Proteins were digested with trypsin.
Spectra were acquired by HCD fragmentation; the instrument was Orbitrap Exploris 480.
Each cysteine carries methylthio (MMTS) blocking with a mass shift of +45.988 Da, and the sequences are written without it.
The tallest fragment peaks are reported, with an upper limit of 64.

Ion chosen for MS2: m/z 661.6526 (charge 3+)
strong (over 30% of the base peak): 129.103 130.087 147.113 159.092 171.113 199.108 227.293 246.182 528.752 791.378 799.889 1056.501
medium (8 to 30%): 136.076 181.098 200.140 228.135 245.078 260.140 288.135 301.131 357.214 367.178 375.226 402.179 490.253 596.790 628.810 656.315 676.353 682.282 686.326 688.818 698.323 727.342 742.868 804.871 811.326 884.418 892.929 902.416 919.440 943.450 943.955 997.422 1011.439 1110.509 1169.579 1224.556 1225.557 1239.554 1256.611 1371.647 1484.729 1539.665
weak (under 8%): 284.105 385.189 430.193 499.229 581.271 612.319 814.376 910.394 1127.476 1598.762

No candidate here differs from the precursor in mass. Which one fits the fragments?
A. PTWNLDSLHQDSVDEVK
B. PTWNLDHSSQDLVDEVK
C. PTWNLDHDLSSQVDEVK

Option A, PTWNLDSLHQDSVDEVK. Count of matched b and y ions: 28 for A, 20 for B and 20 for C.

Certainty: almost certain, 99%
Peak assignments: {"y1": 147.113, "y2": 246.182, "y3": 375.226, "y4": 490.253, "y6": 676.353, "y7": 791.378, "y8": 919.440, "y9": 1056.501, "y9++": 528.752, "y10": 1169.579, "y11": 1256.611, "y11++": 628.810, "y12": 1371.647, "y12++": 686.326, "y13": 1484.729, "y13++": 742.868, "y14": 1598.762, "y14++": 799.889, "y15++": 892.929, "y16++": 943.450, "b2": 199.108, "b3": 385.189, "b4": 499.229, "b5": 612.319, "b6": 727.342, "b7": 814.376, "b10++": 596.790, "b14++": 804.871, "y1-H2O": 129.103, "y1-NH3": 130.087, "y3-H2O": 357.214, "y8-NH3": 902.416, "y15-NH3++": 884.418, "b2-H2O": 181.098, "b3-H2O": 367.178, "b12-H2O++": 688.818, "a2": 171.113, "internal-NL-CO": 200.140, "internal-NL": 228.135, "internal-DE": 245.078, "internal-TW-CO": 260.140, "internal-TW": 288.135, "internal-WN": 301.131, "internal-TWN": 402.179, "internal-NLDS": 430.193, "imm. W": 159.092, "y16++ isotope": 943.955}